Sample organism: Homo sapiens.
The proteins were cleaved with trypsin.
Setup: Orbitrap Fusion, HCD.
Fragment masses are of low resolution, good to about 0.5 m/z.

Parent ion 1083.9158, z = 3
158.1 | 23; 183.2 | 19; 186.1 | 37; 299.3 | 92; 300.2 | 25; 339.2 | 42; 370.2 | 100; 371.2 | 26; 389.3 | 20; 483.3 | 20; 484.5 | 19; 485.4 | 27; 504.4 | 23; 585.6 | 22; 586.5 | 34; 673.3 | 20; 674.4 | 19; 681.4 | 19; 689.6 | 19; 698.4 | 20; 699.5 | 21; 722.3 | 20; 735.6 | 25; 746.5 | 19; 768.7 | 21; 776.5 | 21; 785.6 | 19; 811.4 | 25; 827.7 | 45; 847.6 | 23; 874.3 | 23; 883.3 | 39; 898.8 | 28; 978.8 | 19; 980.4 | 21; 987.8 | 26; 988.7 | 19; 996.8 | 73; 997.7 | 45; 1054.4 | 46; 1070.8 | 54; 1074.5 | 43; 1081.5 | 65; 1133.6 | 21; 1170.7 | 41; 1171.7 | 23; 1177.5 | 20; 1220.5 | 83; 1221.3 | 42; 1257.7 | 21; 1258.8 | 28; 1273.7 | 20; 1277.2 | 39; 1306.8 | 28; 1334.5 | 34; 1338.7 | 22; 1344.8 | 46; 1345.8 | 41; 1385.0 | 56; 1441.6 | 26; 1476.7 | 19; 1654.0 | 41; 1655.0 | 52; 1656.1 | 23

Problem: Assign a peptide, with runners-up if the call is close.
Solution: NAIAITNISSSDAPLQPLVSSPSLQAAVDKNK, 99%

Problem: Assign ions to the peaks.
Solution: 158.1 is a2 | 186.1 is b2 | 299.3 is b3 | 370.2 is b4 | 371.2 is b4 13C | 389.3 is y3 | 483.3 is b5 | 504.4 is y4 | 681.4 is b7-NH3 | 698.4 is b7 | 811.4 is b8 | 827.7 is y16++ | 847.6 is b17++ | 987.8 is y19-H2O++ | 996.8 is y19++ | 1133.6 is y22++ | 1170.7 is y11 | 1171.7 is y11 13C | 1220.5 is y24++ | 1257.7 is y12 | 1258.8 is b13 | 1277.2 is y25++ | 1338.7 is b14-NH3 | 1344.8 is y13 | 1345.8 is y13 13C | 1476.7 is y29++ | 1654.0 is y16 | 1655.0 is y16 13C

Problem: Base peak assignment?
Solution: The ion observed at m/z 370.2 is b4. It represents the first 4 residues (NAIA), charge 1+.

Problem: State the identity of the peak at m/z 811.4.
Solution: m/z 811.4, ion b8, the first 8 residues (NAIAITNI), charge 1+.

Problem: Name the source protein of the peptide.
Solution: Stromal membrane-associated protein 1 (SMAP1, Q8IYB5), residues 132 to 163.

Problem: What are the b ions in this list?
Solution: b2, b3, b4, b5, b7, b8, b13 and b17.